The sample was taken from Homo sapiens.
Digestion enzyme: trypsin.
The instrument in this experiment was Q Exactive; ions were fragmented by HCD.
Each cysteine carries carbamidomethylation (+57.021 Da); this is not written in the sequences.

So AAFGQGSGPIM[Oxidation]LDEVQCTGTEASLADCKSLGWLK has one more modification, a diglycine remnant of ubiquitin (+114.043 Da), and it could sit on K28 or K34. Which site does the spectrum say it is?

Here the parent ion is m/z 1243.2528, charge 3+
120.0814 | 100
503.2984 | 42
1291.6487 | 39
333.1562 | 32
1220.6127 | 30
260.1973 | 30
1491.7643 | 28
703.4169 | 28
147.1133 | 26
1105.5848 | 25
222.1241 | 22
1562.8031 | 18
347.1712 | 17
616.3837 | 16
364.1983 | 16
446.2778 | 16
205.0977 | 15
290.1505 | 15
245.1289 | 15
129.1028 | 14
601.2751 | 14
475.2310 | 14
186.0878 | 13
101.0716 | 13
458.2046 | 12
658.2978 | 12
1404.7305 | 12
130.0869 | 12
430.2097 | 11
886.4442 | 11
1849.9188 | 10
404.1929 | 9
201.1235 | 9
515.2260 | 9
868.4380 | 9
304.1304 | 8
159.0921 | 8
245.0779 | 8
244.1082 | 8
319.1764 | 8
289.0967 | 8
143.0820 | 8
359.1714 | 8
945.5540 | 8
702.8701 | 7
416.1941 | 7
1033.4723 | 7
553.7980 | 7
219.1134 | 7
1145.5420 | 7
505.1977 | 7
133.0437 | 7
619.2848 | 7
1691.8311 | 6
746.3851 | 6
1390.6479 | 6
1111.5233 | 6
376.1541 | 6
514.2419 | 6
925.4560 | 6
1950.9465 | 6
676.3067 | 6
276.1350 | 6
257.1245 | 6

So it is K28: AAFGQGSGPIM[Oxidation]LDEVQCTGTEASLADCK[GG]SLGWLK. The evidence from y2 at 260.1973, y4 at 503.2984 and y6 at 703.4169 fits K28 and not K34.

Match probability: 0.99
Peak annotations: imm. F (120.08); y4 (503.30); y10 (1291.65); int. FGQ (333.16); y9 (1220.61); y2 (260.20); y12 (1491.76); y6 (703.42); y1 (147.11); y8 (1105.58); y13 (1562.80); b4 (347.17); y5 (616.38); y3 (446.28); int. FG (205.10); b3 (290.15); y1-H2O (129.10); b7-H2O (601.28); b5 (475.23); int. GQ (186.09); imm. Q (101.07); b5-NH3 (458.20); b8-H2O (658.30); y11 (1404.73); y1-NH3 (130.09); b10 (886.44); y16 (1849.92); int. AFGQ (404.19); int. SL (201.12); b6-NH3 (515.23); b10-H2O (868.44); imm. W (159.09); int. DE (245.08); int. GW (244.11); a4 (319.18); int. QC (289.10); b2 (143.08); y7 (945.55); y11²⁺ (702.87); b11 (1033.47); int. AF (219.11); int. M[Oxidation]LDE (505.20); imm. C(cam) (133.04); b7 (619.28); y14 (1691.83); y12²⁺ (746.39); y19-NH3²⁺ (1111.52); int. M[Oxidation]LD (376.15); b6-H2O (514.24); y16²⁺ (925.46); y17 (1950.95); b8 (676.31); int. AFG (276.14)